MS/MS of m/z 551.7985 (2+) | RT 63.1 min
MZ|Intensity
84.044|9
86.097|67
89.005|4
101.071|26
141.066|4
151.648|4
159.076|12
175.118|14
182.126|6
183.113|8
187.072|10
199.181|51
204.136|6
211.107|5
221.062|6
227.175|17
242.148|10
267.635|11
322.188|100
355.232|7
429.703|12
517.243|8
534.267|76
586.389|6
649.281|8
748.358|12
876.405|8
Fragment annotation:
y1: 175.12
y2: 322.19
y4: 534.27
y4++: 267.64
y5: 649.28
y6: 748.36
y7: 876.41
b2: 227.18
b3: 355.23
y4-NH3: 517.24
y7-H2O++: 429.70
a2: 199.18
internal-LQ: 242.15
imm Q-NH3: 84.04
imm L/I: 86.10
imm Q: 101.07
Best candidate: LLQVDPDFR (0.99)
Modified residues: none | Formula: C50H79N13O15 | Precursor mass error: +0.5 ppm | Matched intensity: 86% | Bond coverage: 6 of 8 | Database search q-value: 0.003 | Observed mass: 1101.582 Da | Order taken from the database: P6-D7

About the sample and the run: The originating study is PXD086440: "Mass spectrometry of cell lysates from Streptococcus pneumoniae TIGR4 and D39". Organisms in this study: Streptococcus pneumoniae TIGR4 and Streptococcus pneumoniae D39. The protease here was trypsin. The instrument in this experiment was Q Exactive HF; ions were fragmented by HCD.